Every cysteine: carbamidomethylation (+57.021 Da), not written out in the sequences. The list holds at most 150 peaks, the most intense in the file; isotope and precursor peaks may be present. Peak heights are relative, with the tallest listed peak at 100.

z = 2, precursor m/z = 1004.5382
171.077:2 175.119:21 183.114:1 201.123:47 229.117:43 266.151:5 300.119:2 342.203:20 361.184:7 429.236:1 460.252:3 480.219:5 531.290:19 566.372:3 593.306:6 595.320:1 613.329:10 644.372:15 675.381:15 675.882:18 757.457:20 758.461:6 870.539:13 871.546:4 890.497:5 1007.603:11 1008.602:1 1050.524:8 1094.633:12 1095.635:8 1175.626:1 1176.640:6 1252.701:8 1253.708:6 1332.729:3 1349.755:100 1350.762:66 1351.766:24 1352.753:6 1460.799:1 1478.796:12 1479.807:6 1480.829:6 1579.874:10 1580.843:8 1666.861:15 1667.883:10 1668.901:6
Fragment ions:
y1 175.119
a2 201.123
b2 229.117
b3 342.203
y3 361.184
b4 429.236
y4 460.252
internal PSASH 480.219
y5 531.290
internal PSASHL 593.306
y6 644.372
y13^2 675.381
y13^2+i 675.882
y7 757.457
y7+i 758.461
y8 870.539
y8+i 871.546
y9 1007.603
y9+i 1008.602
y10 1094.633
y10+i 1095.635
y12 1252.701
y12+i 1253.708
y13-NH3 1332.729
y13 1349.755
y13+i 1350.762
y13+2i 1351.766
y14-H2O 1460.799
y14 1478.796
y14+i 1479.807
Top candidate: DLLSTEPSASHLLLAVADR
Certainty: confident, 99%
Next best: -
Modifications: none
Chemical formula: C87H146N24O30
Precursor mass error: -0.9 ppm
Matched intensity: 83%
Residues whose order the peaks leave open: D1-L2, S8-A9, A17-D18

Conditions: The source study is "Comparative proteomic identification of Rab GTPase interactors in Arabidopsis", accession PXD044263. The biological material was derived from Arabidopsis thaliana. Sample conditions: strain: Col-0; material: roots; treatment: naphthyl acetic acid; dose: 5 µM; time: 3 days after treatment (17 days growth); medium: 0.3x Murashige and Skoog, 1% sucrose, liquid; extract: anti-GFP co-immunoprecipitation of crosslinked microsomes. Proteolytic enzyme: trypsin. Instrument for these spectra: Q Exactive.